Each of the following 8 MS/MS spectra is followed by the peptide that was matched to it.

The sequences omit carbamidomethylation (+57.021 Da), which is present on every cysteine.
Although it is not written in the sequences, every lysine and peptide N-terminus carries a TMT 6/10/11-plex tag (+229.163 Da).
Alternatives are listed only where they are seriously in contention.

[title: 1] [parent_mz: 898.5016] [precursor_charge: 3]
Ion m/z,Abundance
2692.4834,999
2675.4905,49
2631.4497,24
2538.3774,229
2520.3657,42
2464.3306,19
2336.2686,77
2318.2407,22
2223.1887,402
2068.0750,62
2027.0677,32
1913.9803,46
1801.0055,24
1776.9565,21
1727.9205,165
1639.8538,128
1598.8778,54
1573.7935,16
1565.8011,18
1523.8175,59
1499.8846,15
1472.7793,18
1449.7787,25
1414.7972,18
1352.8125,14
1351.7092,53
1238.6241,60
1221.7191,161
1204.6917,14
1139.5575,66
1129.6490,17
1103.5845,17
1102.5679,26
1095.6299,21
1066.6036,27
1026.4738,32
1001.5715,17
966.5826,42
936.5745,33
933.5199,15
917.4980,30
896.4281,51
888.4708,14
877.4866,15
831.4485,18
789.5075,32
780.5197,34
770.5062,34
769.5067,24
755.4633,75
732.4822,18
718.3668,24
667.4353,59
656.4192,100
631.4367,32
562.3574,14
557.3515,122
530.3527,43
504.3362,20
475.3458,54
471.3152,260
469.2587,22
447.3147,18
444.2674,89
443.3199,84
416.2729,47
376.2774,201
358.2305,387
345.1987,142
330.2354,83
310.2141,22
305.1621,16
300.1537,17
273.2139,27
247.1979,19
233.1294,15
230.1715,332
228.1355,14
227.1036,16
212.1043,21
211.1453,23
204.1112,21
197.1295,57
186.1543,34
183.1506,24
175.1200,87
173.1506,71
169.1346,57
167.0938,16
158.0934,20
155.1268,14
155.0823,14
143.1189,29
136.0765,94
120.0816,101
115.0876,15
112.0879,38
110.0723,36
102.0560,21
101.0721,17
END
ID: QIPVIADEYVDREFGTGVVK (confident)
Assigned peaks: 101.0721 immonium Q, 102.0560 immonium E, 112.0879 immonium R-NH3, 120.0816 immonium F, 136.0765 immonium Y, 230.1715 tag ion, 300.1537 int(IAD), 310.2141 int(IPV), 330.2354 a1+, 358.2305 b1+, 376.2774 y1+, 443.3199 a2+, 471.3152 b2+, 475.3458 y2+, 631.4367 y4+, 667.4353 b4+, 732.4822 y5+, 780.5197 b5+, 789.5075 y6+, 936.5745 y7+, 966.5826 b7+, 1095.6299 b8+, 1103.5845 y18-NH3++, 1204.6917 y9-NH3+, 1221.7191 y9+, 1472.7793 b11+, 1598.8778 y12+, 1727.9205 y13+, 1913.9803 y15+, 2027.0677 y16+, 2223.1887 y18+, 2318.2407 b19+, 2336.2686 y19+

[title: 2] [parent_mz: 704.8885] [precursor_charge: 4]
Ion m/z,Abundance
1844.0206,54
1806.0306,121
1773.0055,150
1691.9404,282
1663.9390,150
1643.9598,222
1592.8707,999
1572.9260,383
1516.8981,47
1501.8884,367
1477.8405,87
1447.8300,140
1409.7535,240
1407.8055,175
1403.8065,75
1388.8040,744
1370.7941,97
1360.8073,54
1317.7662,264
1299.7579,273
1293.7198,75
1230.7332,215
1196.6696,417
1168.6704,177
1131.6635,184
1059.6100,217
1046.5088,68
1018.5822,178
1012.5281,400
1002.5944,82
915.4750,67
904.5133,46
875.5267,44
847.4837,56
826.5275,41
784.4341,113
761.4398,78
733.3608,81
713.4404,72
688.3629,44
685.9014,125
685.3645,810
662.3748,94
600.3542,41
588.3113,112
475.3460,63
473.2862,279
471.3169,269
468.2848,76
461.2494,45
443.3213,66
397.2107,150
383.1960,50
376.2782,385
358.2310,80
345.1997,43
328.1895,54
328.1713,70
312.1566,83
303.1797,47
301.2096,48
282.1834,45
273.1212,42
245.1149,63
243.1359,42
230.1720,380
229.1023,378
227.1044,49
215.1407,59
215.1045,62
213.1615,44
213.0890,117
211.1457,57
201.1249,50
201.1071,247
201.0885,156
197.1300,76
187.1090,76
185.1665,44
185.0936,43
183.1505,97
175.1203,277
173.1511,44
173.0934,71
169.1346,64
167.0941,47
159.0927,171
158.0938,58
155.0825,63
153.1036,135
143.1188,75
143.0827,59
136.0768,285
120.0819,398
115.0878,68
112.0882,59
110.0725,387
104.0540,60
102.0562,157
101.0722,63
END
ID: AGIPATYVGHPLADVIPMVPDVAGAR (confident)
Assigned peaks: 104.0540 immonium M, 110.0725 immonium H, 112.0882 immonium R-NH3, 136.0768 immonium Y, 155.0825 int(AT-H2O), 158.0938 y1-NH3+, 169.1346 int(VP-CO), 173.0934 int(AT), 175.1203 y1+, 183.1505 int(IP-CO), 185.0936 int(PD-CO), 185.1665 int(VI-CO), 187.1090 int(DV-CO), 197.1300 int(VP), 201.1071 int(PM-CO), 211.1457 int(IP), 213.0890 int(PD), 213.1615 int(VI), 215.1045 int(DV), 229.1023 int(PM), 230.1720 tag ion, 282.1834 int(IPA), 301.2096 b1+, 303.1797 y3+, 312.1566 int(VPD), 328.1713 int(PMV), 328.1895 int(DVI), 358.2310 b2+, 383.1960 int(PDVA), 397.2107 int(PLAD), 443.3213 a3+, 471.3169 b3+, 473.2862 y5+, 588.3113 y6+, 685.3645 y7+, 784.4341 y8+, 915.4750 y9+, 1002.5944 b8+, 1012.5281 y10+, 1059.6100 b9+, 1168.6704 a10+, 1196.6696 b10+, 1293.7198 b11+, 1388.8040 b12-H2O+, 1477.8405 b13+, 1592.8707 b14+, 1663.9390 a15+, 1691.9404 b15+

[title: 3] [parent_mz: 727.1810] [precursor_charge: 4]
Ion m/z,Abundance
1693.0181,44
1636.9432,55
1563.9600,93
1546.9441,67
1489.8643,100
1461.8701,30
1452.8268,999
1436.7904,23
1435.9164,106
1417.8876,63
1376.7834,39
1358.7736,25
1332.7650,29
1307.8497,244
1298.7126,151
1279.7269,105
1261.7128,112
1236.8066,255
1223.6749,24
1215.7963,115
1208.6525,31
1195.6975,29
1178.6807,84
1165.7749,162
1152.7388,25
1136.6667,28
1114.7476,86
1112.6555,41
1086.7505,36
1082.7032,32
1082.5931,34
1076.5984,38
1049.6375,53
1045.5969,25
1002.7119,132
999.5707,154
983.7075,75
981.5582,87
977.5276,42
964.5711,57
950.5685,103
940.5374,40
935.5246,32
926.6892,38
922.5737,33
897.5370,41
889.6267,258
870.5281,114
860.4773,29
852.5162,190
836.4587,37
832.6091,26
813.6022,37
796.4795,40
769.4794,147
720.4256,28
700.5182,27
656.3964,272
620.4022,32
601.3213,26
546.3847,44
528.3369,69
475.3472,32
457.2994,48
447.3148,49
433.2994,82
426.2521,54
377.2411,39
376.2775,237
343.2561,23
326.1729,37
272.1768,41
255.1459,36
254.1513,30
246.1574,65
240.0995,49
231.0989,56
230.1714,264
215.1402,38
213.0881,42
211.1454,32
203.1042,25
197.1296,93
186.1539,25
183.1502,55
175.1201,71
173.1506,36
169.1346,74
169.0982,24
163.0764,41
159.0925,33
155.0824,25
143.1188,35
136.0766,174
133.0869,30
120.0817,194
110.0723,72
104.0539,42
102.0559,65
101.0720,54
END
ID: LNAQLTELTEQQAAYIGVKK (confident)
Assigned peaks: 101.0720 immonium Q, 102.0559 immonium E, 136.0766 immonium Y, 230.1714 tag ion, 343.2561 b1+, 376.2775 y1+, 457.2994 b2+, 528.3369 b3+, 656.3964 b4+, 769.4794 b5+, 832.6091 y3+, 852.5162 b6-H2O+, 870.5281 b6+, 889.6267 y4+, 897.5370 y12++, 981.5582 b7-H2O+, 999.5707 b7+, 1002.7119 y5+, 1112.6555 b8+, 1165.7749 y6+, 1195.6975 b9-H2O+, 1236.8066 y7+, 1307.8497 y8+, 1435.9164 y9+, 1546.9441 y10-NH3+, 1563.9600 y10+, 1693.0181 y11+

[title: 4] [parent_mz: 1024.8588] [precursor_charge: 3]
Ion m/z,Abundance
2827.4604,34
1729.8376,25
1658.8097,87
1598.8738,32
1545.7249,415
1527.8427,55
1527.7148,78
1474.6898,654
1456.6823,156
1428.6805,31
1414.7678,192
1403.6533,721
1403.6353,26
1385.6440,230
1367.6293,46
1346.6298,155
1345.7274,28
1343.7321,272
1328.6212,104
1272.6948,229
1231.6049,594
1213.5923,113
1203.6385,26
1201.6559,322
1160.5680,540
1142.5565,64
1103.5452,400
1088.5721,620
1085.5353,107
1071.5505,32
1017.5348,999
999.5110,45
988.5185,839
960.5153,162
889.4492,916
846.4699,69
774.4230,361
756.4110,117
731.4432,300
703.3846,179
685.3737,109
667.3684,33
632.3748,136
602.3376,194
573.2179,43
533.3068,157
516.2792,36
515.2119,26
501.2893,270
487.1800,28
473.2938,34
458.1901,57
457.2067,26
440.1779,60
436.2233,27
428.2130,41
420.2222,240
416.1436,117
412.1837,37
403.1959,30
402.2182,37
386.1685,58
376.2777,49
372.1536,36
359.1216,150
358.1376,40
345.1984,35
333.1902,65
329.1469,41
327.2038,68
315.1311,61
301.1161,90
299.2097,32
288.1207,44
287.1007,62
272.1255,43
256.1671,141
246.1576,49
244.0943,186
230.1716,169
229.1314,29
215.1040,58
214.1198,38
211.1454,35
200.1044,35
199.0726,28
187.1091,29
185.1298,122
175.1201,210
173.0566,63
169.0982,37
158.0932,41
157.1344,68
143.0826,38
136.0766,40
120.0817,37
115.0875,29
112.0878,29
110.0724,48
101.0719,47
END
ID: DGVTTADVDGADGAALAAALAGNDVVISSAR (confident)
Assigned peaks: 112.0878 immonium R-NH3, 115.0875 int(AA-CO), 143.0826 int(AA), 157.1344 int(AL-CO), 158.0932 y1-NH3+, 173.0566 int(DG), 175.1201 y1+, 185.1298 int(AL), 187.1091 int(DV-CO), 200.1044 int(GAA), 214.1198 int(AAA), 215.1040 int(DV), 229.1314 y2-NH3+, 230.1716 tag ion, 244.0943 int(DGA), 246.1576 y2+, 256.1671 int(AAL), 272.1255 int(VDG), 287.1007 int(GND), 288.1207 int(TAD), 301.1161 int(GADG), 315.1311 int(ADGA), 327.2038 int(AALA), 329.1469 int(NDV), 333.1902 y3+, 345.1984 b1+, 358.1376 int(AGND), 359.1216 int(DGAD), 386.1685 int(GNDV), 402.2182 b2+, 403.1959 y4-NH3+, 420.2222 y4+, 428.2130 int(NDVV), 473.2938 a3+, 501.2893 b3+, 516.2792 y5-NH3+, 533.3068 y5+, 602.3376 b4+, 632.3748 y6+, 685.3737 b5-H2O+, 703.3846 b5+, 731.4432 y7+, 756.4110 b6-H2O+, 774.4230 b6+, 846.4699 y8+, 889.4492 b7+, 960.5153 y9+, 988.5185 b8+, 1017.5348 y10+, 1071.5505 y11-NH3+, 1085.5353 b9-H2O+, 1088.5721 y11+, 1103.5452 b9+, 1142.5565 b10-H2O+, 1160.5680 b10+, 1201.6559 y12+, 1213.5923 b11-H2O+, 1231.6049 b11+, 1272.6948 y13+, 1328.6212 b12-H2O+, 1343.7321 y14+, 1346.6298 b12+, 1385.6440 b13-H2O+, 1403.6533 b13+, 1414.7678 y15+, 1456.6823 b14-H2O+, 1474.6898 b14+, 1527.7148 b15-H2O+, 1527.8427 y16+, 1545.7249 b15+, 1658.8097 b16+, 1729.8376 b17+

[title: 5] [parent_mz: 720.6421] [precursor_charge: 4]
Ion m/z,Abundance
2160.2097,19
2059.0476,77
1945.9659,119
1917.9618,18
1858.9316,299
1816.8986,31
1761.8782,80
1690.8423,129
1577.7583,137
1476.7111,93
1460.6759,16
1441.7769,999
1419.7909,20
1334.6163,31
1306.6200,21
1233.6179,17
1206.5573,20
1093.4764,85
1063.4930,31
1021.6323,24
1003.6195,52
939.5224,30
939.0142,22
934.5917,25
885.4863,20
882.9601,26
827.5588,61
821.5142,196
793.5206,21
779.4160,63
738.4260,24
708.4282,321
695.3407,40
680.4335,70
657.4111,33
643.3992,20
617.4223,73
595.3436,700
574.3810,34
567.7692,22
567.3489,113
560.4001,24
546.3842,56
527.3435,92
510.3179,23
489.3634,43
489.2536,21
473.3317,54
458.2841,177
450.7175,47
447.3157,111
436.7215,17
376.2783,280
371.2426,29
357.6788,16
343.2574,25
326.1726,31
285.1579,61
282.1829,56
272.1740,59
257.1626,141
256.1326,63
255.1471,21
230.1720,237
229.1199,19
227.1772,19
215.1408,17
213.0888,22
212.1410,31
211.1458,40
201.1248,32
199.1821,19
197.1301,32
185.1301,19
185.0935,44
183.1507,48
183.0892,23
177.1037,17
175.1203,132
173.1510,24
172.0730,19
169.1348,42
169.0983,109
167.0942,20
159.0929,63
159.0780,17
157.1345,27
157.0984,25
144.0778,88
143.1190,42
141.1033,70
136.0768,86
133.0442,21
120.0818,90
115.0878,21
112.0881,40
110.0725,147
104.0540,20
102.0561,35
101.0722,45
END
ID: IDHILLSPALTSGCSACVIDRVPR (confident)
Assigned peaks: 110.0725 immonium H, 112.0881 immonium R-NH3, 133.0442 immonium C(cam), 141.1033 int(PA-CO), 157.0984 int(SP-CO), 157.1345 int(AL-CO), 159.0780 int(SA), 169.0983 int(PA), 169.1348 int(VP-CO), 175.1203 y1+, 185.0935 int(SP), 185.1301 int(AL), 197.1301 int(VP), 199.1821 int(IL-CO), 201.1248 int(LS), 215.1408 int(LT), 227.1772 int(IL), 229.1199 int(ID), 230.1720 tag ion, 255.1471 y2-NH3+, 256.1326 int(SPA), 272.1740 y2+, 282.1829 int(PAL), 343.2574 b1+, 371.2426 y3+, 458.2841 b2+, 510.3179 y4-NH3+, 527.3435 y4+, 567.3489 a3+, 595.3436 b3+, 680.4335 a4+, 695.3407 y12++, 708.4282 b4+, 738.4260 y6-NH3+, 793.5206 a5+, 821.5142 b5+, 934.5917 b6+, 1003.6195 b7-H2O+, 1021.6323 b7+, 1476.7111 y13+, 1577.7583 y14+, 1690.8423 y15+, 1761.8782 y16+, 1858.9316 y17+, 1945.9659 y18+, 2059.0476 y19+

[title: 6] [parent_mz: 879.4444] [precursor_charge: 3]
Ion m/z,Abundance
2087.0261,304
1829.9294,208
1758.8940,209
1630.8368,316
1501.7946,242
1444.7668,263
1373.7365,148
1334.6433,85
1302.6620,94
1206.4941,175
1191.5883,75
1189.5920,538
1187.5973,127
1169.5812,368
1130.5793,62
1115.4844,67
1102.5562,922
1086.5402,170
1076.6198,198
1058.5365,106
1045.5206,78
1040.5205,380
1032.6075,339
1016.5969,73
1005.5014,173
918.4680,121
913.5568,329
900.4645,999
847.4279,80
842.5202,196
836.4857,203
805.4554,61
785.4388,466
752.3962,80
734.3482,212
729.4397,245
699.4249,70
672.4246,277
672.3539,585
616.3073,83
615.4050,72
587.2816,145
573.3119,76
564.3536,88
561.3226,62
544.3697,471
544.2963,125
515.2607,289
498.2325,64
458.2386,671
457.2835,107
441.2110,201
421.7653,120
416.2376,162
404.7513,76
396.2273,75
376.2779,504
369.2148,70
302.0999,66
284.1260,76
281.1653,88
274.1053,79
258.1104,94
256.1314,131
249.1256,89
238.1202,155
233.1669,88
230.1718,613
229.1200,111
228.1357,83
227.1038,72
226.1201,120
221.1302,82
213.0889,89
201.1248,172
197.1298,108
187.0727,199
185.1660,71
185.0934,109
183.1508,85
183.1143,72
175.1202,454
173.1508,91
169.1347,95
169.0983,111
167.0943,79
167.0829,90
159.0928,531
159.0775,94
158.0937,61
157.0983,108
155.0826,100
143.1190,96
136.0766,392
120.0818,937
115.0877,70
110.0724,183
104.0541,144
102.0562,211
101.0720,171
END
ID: GEQQIDWTFLSPSALFEPGER (confident)
Assigned peaks: 101.0720 immonium Q, 102.0562 immonium E, 120.0818 immonium F, 155.0826 int(PG), 157.0983 int(SP-CO), 158.0937 y1-NH3+, 159.0775 int(SA), 159.0928 immonium W, 167.0829 int(SP-H2O), 175.1202 y1+, 183.1143 int(LS-H2O), 185.0934 int(SP), 187.0727 int(GE), 201.1248 int(LS), 221.1302 int(TF-CO), 227.1038 int(EP), 229.1200 int(ID), 230.1718 tag ion, 238.1202 int(PSA-H2O), 249.1256 int(TF), 256.1314 int(PSA), 258.1104 int(EQ), 284.1260 int(EPG), 369.2148 int(PSAL), 416.2376 b2+, 441.2110 y4-NH3+, 458.2386 y4+, 544.2963 b3+, 587.2816 y5+, 672.3539 b4+, 734.3482 y6+, 785.4388 b5+, 847.4279 y7+, 900.4645 b6+, 918.4680 y8+, 1005.5014 y9+, 1086.5402 b7+, 1102.5562 y10+, 1169.5812 b8-H2O+, 1187.5973 b8+, 1189.5920 y11+, 1302.6620 y12+, 1334.6433 b9+

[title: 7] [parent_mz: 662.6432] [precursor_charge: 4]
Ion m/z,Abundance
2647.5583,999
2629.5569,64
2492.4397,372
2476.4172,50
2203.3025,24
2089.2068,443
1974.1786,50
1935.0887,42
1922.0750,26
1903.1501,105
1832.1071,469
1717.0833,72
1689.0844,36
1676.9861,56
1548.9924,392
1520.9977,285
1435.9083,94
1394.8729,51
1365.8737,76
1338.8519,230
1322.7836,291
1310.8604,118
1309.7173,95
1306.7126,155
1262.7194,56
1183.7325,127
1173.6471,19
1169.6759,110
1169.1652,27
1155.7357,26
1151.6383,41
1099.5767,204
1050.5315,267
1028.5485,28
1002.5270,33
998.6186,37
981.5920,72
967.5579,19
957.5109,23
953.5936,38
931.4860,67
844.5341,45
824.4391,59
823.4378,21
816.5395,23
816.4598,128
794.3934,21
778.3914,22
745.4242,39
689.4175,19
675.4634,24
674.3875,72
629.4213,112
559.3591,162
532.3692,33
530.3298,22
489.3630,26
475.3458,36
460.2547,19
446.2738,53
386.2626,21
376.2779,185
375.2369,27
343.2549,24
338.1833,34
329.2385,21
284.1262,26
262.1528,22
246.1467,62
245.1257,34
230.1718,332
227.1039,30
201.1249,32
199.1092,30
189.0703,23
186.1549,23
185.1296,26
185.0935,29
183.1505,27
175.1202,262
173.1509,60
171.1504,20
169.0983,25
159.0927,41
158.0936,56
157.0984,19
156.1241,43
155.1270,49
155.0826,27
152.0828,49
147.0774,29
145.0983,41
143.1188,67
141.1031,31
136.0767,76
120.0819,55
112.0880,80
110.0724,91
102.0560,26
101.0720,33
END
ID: QKEHKPLPADAADLALSR (confident)
Assigned peaks: 101.0720 immonium Q, 102.0560 immonium E, 110.0724 immonium H, 112.0880 immonium R-NH3, 158.0936 y1-NH3+, 175.1202 y1+, 230.1718 tag ion, 245.1257 y2-NH3+, 262.1528 y2+, 284.1262 int(PAD), 375.2369 y3+, 446.2738 y4+, 559.3591 y5+, 674.3875 y6+, 745.4242 y7+, 816.4598 y8+, 816.5395 a3+, 844.5341 b3+, 931.4860 y9+, 953.5936 a4+, 981.5920 b4+, 1002.5270 y10+, 1099.5767 y11+, 1309.7173 y13+, 1310.8604 a5+, 1338.8519 b5+, 1435.9083 b6+, 1520.9977 a7+, 1548.9924 b7+, 1689.0844 a9+, 1717.0833 b9+, 1832.1071 b10+, 1903.1501 b11+, 1974.1786 b12+, 2089.2068 b13+, 2647.5583 p+

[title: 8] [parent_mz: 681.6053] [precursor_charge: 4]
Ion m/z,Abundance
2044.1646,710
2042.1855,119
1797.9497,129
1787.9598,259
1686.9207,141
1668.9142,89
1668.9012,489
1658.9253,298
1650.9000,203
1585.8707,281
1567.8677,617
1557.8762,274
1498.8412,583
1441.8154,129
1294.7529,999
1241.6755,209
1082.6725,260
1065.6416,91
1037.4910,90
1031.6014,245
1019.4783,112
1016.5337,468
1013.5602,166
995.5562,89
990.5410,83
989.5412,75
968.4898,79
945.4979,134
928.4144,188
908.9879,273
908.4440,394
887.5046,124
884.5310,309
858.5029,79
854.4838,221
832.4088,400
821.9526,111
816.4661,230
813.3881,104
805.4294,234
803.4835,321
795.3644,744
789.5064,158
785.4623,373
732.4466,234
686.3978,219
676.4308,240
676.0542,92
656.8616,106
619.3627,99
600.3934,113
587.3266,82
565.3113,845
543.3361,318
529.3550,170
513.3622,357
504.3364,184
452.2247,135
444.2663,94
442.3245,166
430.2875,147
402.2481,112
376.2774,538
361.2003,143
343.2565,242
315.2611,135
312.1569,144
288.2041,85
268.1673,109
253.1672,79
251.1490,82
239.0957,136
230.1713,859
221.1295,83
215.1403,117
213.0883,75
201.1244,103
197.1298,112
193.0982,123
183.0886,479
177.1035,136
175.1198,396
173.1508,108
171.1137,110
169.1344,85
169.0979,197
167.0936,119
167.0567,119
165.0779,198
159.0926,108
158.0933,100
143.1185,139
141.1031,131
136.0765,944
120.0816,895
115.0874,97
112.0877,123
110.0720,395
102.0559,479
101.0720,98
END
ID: IVAYLHRPDFGSTELDDLRNY (confident)
Assigned peaks: 102.0559 immonium E, 110.0720 immonium H, 112.0877 immonium R-NH3, 120.0816 immonium F, 136.0765 immonium Y, 230.1713 tag ion, 315.2611 a1+, 343.2565 b1+, 442.3245 b2+, 452.2247 y3+, 513.3622 b3+, 565.3113 y4+, 676.4308 b4+, 789.5064 b5+, 795.3644 y6+, 908.4440 y7+, 1019.4783 y8-H2O+, 1037.4910 y8+, 1065.6416 b7-NH3+, 1082.6725 b7+, 1294.7529 b9+, 1441.8154 b10+, 1498.8412 b11+, 1557.8762 a12+, 1567.8677 b12-H2O+, 1585.8707 b12+, 1658.9253 a13+, 1668.9012 b13-H2O+, 1686.9207 b13+, 1797.9497 b14-H2O+

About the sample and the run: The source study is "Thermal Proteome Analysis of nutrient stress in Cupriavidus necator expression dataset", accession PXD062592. Organism of origin: Cupriavidus necator H16. For digestion, trypsin was used. Instrument used: Q Exactive. Fragments with a clear isotope pattern were recalculated as singly charged ions.